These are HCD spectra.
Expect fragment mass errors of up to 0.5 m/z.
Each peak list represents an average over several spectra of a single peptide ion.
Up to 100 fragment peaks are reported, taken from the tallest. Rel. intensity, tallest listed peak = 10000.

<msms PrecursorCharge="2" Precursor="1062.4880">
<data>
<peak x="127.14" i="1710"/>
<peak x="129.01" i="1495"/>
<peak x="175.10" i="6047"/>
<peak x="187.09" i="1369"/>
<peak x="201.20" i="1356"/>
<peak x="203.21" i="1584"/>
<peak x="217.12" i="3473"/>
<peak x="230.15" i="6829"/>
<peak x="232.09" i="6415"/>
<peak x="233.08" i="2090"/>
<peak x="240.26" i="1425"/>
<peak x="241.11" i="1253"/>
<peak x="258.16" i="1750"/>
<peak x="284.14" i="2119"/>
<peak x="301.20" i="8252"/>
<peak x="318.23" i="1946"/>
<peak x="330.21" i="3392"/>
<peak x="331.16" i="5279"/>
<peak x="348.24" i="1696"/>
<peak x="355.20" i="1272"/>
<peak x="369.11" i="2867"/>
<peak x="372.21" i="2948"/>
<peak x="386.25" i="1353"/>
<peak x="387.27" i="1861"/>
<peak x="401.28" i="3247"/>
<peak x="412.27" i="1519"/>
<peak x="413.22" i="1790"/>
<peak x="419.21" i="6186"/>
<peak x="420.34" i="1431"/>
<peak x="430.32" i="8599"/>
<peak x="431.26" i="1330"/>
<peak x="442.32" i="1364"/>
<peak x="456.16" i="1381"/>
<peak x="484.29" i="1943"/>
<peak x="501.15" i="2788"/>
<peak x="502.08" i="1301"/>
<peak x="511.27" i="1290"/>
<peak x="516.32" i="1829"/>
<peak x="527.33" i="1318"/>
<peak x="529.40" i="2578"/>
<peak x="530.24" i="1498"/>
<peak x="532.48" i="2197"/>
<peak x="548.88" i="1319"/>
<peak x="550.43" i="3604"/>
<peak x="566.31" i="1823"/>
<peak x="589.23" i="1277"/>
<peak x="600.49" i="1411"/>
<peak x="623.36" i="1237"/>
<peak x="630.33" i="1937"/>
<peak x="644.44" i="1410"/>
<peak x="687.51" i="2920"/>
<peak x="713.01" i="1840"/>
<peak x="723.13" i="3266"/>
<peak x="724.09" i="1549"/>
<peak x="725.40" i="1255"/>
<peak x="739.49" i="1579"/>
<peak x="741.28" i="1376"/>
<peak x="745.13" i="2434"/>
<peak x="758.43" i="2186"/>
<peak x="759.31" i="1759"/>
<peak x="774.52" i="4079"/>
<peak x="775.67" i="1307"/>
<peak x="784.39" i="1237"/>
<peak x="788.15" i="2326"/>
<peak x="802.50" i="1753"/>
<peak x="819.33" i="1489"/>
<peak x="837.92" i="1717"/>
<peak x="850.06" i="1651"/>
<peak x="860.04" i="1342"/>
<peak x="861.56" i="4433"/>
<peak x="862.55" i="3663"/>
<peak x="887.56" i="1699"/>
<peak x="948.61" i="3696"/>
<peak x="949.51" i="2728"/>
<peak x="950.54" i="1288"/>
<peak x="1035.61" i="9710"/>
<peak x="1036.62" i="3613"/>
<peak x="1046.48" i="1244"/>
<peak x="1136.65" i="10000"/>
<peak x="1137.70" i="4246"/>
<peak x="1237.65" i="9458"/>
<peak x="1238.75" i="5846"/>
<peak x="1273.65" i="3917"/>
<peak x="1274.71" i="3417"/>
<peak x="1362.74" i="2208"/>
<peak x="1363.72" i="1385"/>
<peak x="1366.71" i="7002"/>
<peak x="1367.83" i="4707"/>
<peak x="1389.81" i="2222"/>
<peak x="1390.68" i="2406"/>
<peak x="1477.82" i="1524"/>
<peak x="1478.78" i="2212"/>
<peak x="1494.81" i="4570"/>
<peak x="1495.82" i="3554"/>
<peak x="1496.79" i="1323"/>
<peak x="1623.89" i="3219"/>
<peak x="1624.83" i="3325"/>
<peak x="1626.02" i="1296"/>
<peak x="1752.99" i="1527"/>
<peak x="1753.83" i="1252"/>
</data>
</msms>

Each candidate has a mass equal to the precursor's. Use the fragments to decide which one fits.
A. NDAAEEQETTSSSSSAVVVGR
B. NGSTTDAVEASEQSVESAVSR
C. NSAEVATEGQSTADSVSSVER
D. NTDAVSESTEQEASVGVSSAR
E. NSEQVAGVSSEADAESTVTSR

Candidate A. A count of matched b and y ions gives 24 for A, 4 for B, 7 for C, 7 for D and 6 for E.

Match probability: 0.99
Peaks accounted for:
| m/z | ion |
|---|---|
| 175.10 | y1 |
| 230.15 | b2 |
| 232.09 | y2 |
| 284.14 | b3-NH3 |
| 301.20 | b3 |
| 331.16 | y3 |
| 355.20 | b4-NH3 |
| 372.21 | b4 |
| 412.27 | y4-H2O |
| 430.32 | y4 |
| 431.26 | y4 13C |
| 484.29 | b5-NH3 |
| 501.15 | b5 |
| 529.40 | y5 |
| 600.49 | y6 |
| 630.33 | b6 |
| 687.51 | y7 |
| 741.28 | b7-NH3 |
| 758.43 | b7 |
| 774.52 | y8 |
| 775.67 | y8 13C |
| 861.56 | y9 |
| 948.61 | y10 |
| 949.51 | y10 13C |
| 1035.61 | y11 |
| 1036.62 | y11 13C |
| 1136.65 | y12 |
| 1137.70 | y12 13C |
| 1237.65 | y13 |
| 1238.75 | y13 13C |
| 1366.71 | y14 |
| 1367.83 | y14 13C |
| 1477.82 | y15-NH3 |
| 1494.81 | y15 |
| 1495.82 | y15 13C |
| 1623.89 | y16 |
| 1624.83 | y16 13C |
| 1752.99 | y17 |
| 1753.83 | y17 13C |